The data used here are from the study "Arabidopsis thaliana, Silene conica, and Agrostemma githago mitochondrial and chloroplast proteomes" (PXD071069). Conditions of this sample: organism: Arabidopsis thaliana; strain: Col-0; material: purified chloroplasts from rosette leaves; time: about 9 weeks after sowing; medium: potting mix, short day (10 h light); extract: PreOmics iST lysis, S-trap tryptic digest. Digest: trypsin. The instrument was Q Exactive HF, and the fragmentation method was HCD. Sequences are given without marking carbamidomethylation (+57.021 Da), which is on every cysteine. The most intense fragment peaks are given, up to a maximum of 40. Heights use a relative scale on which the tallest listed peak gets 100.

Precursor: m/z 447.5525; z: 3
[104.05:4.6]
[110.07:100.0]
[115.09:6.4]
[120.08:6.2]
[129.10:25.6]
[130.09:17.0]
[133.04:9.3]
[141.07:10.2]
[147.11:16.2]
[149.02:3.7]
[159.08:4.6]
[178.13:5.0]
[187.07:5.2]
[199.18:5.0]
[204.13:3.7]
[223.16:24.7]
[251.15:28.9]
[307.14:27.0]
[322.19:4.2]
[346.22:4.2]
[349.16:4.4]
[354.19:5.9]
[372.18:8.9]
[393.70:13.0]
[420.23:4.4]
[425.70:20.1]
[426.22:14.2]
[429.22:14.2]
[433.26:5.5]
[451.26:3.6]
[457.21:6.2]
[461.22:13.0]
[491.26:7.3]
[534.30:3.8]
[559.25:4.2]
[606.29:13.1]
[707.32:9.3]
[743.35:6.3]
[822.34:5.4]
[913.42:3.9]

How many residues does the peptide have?
11 amino acid residues.

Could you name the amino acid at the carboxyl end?
The residue is lysine (K).

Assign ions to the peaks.
104.05 is M immonium; 110.07 is H immonium; 129.10 is y1-H2O; 130.09 is y1-NH3; 133.04 is C(cam) immonium; 147.11 is y1; 159.08 is internal DA-CO; 187.07 is internal DA; 223.16 is a2; 251.15 is b2; 307.14 is y2; 346.22 is b3-H2O; 372.18 is y6^2; 420.23 is y3; 425.70 is b7^2; 426.22 is precursor-CH4SO^3; 433.26 is b4-H2O; 451.26 is b4; 461.22 is b8^2; 491.26 is y4; 534.30 is b5-CH4SO; 606.29 is y5; 743.35 is y6; 913.42 is y8-CH4SO

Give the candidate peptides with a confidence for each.
HLLSM(+15.99)HDAICK
Match confidence: 0.99

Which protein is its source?
Beta-D-glucopyranosyl abscisate beta-glucosidase (BGLU18, Q9SE50, Arabidopsis thaliana), residues 452 to 462; number of other genes with the same peptide: 2.

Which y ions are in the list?
y1, y2, y3, y4, y5 and y6.

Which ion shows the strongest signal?
The peak at m/z 110.07 is H immonium: the immonium ion of histidine.

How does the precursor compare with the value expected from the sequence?
The theoretical m/z is 447.5532, which gives an error of -1.5 ppm.